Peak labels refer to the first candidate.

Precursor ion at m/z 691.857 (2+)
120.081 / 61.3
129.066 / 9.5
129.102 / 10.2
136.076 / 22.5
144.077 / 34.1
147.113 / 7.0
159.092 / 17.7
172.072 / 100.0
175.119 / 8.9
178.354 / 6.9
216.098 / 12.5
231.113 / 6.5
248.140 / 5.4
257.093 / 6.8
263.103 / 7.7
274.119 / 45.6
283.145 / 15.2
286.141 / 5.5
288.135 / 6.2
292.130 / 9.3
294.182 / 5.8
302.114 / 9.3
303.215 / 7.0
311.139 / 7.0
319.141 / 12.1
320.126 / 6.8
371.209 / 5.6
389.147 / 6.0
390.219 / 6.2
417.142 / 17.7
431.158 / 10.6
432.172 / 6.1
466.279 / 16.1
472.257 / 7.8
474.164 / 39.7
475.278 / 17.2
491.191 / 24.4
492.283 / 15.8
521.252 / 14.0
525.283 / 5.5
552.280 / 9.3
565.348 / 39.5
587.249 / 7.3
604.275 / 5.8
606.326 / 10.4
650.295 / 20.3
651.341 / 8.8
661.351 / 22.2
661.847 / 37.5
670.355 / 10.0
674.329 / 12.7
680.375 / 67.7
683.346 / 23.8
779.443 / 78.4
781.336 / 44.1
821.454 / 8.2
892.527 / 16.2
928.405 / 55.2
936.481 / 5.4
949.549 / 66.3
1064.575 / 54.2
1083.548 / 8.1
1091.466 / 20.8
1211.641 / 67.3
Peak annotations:
imm F 120.081
y1-H2O 129.102
imm Y 136.076
a1 144.077
y1 147.113
b1 172.072
FD internal 263.103
DGL internal 286.141
b2-NH3 302.114
y2 303.215
b2 319.141
FDG internal 320.126
b3-NH3 417.142
y3 466.279
b4-NH3 474.164
y8(2+) 475.278
b4 491.191
y4 565.348
b5-NH3 587.249
b5 604.275
y10(2+) 606.326
y5 680.375
precursor-NH3(2+) 683.346
y6 779.443
y7 892.527
y8 949.549
y9 1064.575
y10 1211.641
Possible identities:
* [Carbamyl]-QFDGLVDVYRK	moderate
Measured neutral mass: 1381.699 Da

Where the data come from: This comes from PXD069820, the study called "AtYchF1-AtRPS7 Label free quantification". Source species: Arabidopsis thaliana. Sample conditions: material: whole seedlings; time: 11 days old. The peptides come from proteins digested with trypsin. Run on Orbitrap Fusion Lumos, fragmented with HCD.